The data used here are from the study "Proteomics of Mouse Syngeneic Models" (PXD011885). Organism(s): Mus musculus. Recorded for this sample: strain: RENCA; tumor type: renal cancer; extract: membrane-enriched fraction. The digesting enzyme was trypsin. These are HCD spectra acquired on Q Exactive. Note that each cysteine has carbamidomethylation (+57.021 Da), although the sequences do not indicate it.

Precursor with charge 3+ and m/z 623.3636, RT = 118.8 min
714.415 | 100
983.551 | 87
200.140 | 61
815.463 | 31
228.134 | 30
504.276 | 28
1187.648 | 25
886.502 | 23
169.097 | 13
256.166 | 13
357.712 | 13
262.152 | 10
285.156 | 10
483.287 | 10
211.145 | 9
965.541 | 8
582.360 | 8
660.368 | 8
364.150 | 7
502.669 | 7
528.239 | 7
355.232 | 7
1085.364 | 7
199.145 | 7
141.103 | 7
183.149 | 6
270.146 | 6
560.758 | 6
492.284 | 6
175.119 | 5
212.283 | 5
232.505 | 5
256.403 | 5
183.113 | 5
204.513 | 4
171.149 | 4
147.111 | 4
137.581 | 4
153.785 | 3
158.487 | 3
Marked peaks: internal-PA-CO (141.103); internal-PA (169.097); internal-VV-CO (171.149); y1+ (175.119); internal-PI-CO (183.149); internal-VV (199.145); a2+ (200.140); internal-PI (211.145); b2+ (228.134); internal-GVV (256.166); y2+ (262.152); internal-PAT (270.146); b3+ (285.156); internal-GVVV (355.232); y6++ (357.712); b5+ (483.287); y9++ (492.284); y4+ (504.276); b6+ (582.360); y6+ (714.415); y7+ (815.463); y8+ (886.502); b10-NH3+ (965.541); y9+ (983.551); y11+ (1187.648)
Sequences that fit:
- NIGVVVVGFPATPIIESR, 99%
Modifications: none; Molecular formula: C86H142N22O24; Monoisotopic mass: 1867.0567 Da; Precursor error: +6.5 ppm; Bond coverage: 12 of 17